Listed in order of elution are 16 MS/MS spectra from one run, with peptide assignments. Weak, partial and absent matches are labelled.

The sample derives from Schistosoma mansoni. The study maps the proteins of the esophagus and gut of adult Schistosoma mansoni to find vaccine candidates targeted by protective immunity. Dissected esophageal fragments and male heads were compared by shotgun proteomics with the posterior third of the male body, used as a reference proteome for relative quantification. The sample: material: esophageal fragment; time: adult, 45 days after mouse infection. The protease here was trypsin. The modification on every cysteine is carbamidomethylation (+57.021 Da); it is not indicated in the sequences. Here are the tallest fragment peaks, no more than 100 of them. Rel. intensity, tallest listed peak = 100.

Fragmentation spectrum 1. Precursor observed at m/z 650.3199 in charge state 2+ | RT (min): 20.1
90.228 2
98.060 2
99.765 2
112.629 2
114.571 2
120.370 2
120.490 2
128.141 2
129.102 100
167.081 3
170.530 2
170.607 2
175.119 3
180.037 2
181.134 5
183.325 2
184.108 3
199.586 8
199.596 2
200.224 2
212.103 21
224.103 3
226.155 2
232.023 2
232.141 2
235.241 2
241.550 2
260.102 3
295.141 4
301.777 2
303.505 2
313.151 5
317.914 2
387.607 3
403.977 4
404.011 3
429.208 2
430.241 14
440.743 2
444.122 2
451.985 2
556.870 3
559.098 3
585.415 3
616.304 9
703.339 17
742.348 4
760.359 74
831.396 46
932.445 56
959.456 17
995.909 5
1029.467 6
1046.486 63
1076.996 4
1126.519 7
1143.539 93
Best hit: none found

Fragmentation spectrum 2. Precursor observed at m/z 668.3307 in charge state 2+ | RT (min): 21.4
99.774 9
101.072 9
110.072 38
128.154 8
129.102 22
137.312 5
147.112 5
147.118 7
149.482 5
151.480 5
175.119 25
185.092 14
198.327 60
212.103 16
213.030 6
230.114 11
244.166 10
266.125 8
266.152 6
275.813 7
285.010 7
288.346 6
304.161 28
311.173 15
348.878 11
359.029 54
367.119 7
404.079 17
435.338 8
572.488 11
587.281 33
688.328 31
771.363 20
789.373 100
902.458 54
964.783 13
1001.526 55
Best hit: no reliable match

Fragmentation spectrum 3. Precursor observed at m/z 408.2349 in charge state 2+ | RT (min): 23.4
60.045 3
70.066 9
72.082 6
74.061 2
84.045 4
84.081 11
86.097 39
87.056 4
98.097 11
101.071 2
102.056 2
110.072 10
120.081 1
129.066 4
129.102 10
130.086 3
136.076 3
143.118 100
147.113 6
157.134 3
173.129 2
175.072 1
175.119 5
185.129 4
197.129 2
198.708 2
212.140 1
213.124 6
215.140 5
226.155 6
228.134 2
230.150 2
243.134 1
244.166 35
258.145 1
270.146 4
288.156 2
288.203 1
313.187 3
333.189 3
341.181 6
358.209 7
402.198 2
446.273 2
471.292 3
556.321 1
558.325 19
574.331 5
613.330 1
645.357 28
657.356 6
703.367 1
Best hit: KESPINK (confidence 0.20) / TDLKNPK (confidence 0.05)
The fragments do not clearly separate these candidates.
Ions assigned (best match): 86.097 (immonium L/I), 558.325 (y5), 84.081 (immonium K-NH3), 129.102 (y1-H2O), 70.066 (immonium P), 147.113 (y1), 84.045 (immonium E-H2O), 87.056 (immonium N), 471.292 (y4), 130.086 (y1-NH3), 60.045 (immonium S), 230.150 (a2), 102.056 (immonium E), 258.145 (b2)

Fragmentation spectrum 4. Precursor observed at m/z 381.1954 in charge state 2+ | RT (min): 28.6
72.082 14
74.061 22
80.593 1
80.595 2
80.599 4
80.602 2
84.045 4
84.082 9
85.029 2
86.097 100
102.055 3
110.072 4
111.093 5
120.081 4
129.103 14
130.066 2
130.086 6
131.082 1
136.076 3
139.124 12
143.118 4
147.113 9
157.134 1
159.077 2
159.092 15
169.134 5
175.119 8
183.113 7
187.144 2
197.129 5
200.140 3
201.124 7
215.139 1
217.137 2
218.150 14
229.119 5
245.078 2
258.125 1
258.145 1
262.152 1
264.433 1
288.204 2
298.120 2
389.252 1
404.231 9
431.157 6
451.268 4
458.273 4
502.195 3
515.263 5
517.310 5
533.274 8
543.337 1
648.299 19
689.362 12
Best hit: unassigned

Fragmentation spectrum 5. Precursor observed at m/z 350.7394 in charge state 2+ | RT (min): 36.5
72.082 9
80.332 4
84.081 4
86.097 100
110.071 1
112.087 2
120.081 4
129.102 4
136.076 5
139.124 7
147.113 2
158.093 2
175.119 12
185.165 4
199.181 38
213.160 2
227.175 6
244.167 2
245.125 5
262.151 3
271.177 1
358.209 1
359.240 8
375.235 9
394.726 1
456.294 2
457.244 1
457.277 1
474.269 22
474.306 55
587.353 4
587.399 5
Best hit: not identified

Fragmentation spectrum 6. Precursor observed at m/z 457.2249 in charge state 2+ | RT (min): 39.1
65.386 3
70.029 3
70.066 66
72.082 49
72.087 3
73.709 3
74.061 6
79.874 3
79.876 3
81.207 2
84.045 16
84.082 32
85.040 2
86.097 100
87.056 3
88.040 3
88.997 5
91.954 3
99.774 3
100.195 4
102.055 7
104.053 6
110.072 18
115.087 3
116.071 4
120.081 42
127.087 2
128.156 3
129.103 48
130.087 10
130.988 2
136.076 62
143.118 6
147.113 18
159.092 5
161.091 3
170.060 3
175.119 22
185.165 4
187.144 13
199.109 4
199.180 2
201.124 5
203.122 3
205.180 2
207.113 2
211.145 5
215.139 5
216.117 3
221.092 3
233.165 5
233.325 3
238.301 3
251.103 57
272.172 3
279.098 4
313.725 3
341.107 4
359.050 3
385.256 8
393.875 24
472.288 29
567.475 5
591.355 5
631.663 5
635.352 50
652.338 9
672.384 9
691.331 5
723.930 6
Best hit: none found

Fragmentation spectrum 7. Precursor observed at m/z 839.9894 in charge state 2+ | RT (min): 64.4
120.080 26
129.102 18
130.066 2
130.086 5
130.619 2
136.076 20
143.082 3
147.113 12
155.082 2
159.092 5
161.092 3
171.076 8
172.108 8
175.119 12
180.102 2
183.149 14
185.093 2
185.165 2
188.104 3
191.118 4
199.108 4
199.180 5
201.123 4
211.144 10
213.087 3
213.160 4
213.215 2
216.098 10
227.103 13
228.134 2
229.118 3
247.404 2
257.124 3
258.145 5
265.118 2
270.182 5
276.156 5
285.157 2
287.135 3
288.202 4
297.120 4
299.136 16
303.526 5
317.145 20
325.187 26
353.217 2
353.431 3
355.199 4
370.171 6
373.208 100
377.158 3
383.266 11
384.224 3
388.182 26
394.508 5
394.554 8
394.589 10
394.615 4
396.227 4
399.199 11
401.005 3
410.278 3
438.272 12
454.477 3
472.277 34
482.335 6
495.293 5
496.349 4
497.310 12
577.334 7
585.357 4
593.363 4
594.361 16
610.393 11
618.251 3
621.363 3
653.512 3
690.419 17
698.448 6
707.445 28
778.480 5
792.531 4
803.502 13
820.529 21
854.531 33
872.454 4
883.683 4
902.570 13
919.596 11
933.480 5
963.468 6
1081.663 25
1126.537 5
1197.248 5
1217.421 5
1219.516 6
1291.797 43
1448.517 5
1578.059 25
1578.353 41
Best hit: unknown

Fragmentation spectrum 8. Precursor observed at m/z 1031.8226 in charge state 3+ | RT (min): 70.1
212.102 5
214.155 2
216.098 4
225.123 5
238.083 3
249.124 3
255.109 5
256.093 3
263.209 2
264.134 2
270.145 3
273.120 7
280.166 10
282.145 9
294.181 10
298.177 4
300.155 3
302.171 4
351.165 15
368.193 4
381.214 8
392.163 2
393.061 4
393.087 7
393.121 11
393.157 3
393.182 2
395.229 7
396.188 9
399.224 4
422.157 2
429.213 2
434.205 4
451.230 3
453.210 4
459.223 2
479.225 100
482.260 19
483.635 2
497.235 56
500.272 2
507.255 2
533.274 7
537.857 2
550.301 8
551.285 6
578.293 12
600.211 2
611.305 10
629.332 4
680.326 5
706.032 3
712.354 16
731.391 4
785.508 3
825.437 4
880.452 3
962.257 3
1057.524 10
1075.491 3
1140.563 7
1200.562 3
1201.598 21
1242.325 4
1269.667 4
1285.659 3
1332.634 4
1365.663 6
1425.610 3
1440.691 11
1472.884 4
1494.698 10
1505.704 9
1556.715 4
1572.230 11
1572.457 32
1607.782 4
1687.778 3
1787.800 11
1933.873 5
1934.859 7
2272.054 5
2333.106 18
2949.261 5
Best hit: (pyro)-QIGNTVTPTVTFTMDGDKM(ox)TMLTESTFK (confidence 0.65) / (pyro)-QIGNTVTPTVTFTM(ox)DGDKMTMLTESTFK (confidence 0.20)
These differ only in where the modification sits.
From protein: 14 kDa fatty acid-binding protein (P29498); Protein positions: 31-58; Protein's organism: Schistosoma mansoni
Ions assigned (best match): 479.225 (b5-H2O), 497.235 (b5), 482.260 (y4), 2333.106 (y21-CH4SO), 712.354 (y6), 578.293 (b6-H2O), 294.181 (y2), 611.305 (y5), 1057.524 (y9), 280.166 (int. VTP-H2O), 282.145 (b3), 396.188 (b4), 273.120 (int. GNT), 1140.563 (y10-CH4SO), 395.229 (y3), 225.123 (b2), 680.326 (b7-NH3), 255.109 (int. GNT-H2O), 298.177 (int. VTP), 825.437 (y7), 216.098 (int. NT), 399.224 (int. TVTP), 368.193 (a4), 302.171 (int. TVT), 300.155 (int. TPT), 249.124 (int. TF), 264.134 (b3-H2O)

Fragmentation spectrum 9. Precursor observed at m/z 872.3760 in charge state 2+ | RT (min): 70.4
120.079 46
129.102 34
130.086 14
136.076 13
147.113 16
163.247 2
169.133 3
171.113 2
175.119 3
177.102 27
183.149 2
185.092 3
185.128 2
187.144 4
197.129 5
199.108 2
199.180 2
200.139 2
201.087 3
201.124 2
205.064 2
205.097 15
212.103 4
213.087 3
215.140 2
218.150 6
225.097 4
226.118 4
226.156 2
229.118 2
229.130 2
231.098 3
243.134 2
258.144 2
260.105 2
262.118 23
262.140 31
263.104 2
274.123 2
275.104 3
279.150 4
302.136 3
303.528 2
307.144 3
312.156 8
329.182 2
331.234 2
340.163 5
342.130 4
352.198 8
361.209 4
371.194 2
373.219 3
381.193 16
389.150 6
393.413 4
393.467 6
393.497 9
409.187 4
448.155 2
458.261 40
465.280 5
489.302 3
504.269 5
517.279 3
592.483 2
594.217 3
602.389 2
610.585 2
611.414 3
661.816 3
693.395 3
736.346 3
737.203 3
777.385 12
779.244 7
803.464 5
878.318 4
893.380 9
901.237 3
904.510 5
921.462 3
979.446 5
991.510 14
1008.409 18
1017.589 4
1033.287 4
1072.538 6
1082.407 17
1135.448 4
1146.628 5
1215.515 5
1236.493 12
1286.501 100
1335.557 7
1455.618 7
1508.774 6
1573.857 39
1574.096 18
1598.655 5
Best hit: no peptide assigned
Some peaks fit a peptide that may have been co-isolated: TLHIIDTGIGM(ox)TEAELTSNLGTIAK [z=3] - 147.113 (y1), 215.140 (b2), 218.150 (y2), 331.234 (y3), 352.198 (b3), 465.280 (b4), 489.302 (y5), 602.389 (y6), 693.395 (b6), 803.464 (y8), 904.510 (y9), 1017.589 (y10)

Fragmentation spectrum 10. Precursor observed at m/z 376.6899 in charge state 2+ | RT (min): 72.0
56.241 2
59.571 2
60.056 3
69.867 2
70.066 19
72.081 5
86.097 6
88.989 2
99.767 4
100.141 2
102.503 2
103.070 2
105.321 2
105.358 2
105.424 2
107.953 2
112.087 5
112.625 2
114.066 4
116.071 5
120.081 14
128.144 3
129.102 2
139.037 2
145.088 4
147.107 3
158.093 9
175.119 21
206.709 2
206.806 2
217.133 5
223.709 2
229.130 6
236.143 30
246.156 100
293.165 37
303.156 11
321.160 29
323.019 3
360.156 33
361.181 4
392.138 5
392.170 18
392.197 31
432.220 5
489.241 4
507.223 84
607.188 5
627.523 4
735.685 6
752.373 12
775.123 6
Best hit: not identified

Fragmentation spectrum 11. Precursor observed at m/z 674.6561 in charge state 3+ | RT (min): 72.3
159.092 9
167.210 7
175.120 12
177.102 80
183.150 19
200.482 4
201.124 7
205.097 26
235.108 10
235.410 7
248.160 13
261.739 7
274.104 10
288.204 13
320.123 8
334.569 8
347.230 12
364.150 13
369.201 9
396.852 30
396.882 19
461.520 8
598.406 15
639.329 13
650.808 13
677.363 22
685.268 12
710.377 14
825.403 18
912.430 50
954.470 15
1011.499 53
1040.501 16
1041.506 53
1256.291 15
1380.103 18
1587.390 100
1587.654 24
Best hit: GFDAFM(ox)NIVVSDAYEVTK (confidence 0.99)
Mods: oxidation on M6; Chemical formula: C91H136N20O30S; Theoretical neutral mass: 2020.9452 Da; From protein: Small nuclear ribonucleoprotein G (G4VI89); Protein positions: 33-50; Protein's organism: Schistosoma mansoni; Order taken from the database: G1-F2, A4-M6, N7-V9, Y14-E15, T17-K18
Ions assigned: 177.102 (a2), 1011.499 (y9), 912.430 (y8), 205.097 (b2), 825.403 (y7), 710.377 (y6), 639.329 (y5), 248.160 (y2), 364.150 (int. AYE), 347.230 (y3), 685.268 (b6), 274.104 (int. SDA), 320.123 (b3)

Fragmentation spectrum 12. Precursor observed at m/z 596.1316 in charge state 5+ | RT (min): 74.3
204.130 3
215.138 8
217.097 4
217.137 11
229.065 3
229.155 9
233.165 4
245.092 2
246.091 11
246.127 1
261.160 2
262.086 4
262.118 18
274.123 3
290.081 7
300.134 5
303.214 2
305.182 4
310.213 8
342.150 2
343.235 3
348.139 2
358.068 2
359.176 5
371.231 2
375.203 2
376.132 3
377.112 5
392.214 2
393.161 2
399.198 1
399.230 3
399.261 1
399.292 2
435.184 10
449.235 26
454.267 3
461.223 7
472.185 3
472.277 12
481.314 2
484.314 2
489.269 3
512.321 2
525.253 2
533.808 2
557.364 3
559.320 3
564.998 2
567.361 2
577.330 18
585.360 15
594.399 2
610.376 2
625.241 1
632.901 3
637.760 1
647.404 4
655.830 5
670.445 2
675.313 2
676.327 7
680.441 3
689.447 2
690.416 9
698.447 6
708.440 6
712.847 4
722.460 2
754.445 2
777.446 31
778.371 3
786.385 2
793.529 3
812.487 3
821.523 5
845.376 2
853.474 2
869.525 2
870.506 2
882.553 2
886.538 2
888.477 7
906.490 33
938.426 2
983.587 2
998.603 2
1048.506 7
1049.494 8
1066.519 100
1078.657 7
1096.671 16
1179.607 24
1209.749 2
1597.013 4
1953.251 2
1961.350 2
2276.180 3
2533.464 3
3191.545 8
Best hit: LSRVYASSRDYTSQAPINLGVLIVPEK (confidence 0.60)
Ions assigned: 585.360 (y5), 472.277 (y4), 698.447 (y6), 680.441 (y6-H2O), 454.267 (y4-H2O), 484.314 (y9^2), 399.261 (y7^2)

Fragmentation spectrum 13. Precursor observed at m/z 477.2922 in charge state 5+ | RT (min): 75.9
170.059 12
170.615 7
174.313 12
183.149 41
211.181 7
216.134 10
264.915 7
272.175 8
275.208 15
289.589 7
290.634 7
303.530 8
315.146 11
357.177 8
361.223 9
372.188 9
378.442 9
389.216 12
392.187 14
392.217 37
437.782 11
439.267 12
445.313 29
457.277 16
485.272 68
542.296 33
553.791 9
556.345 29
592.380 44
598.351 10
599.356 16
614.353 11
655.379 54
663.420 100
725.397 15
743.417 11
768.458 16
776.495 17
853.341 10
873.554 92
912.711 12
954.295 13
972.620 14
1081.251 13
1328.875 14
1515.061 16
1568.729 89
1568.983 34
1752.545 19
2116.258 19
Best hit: ANFPVQVSLKISSIIRPSGLKK (confidence 0.60)
Ions assigned: 445.313 (y4), 599.356 (b11^2), 768.458 (y7-NH3), 275.208 (y2), 315.146 (b3-H2O)

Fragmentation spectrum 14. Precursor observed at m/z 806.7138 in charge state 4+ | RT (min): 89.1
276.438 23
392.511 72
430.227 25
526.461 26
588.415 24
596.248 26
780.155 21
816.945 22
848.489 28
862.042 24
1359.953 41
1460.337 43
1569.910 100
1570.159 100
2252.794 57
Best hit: none found

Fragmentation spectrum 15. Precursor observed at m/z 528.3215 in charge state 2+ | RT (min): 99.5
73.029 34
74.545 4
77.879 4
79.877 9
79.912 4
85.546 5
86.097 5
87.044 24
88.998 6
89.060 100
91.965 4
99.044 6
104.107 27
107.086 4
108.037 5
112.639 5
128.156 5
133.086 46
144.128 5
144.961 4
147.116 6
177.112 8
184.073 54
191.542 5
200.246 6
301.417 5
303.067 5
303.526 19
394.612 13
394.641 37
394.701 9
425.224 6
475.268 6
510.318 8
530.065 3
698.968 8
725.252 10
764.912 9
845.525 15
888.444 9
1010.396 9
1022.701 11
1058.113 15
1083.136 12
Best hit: no peptide assigned

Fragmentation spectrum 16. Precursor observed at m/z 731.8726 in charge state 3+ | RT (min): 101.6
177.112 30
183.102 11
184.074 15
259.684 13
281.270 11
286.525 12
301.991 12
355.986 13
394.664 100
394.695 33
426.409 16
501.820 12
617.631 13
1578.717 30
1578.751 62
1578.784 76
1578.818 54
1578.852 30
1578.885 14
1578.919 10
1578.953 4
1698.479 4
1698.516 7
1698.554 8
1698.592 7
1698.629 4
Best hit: not identified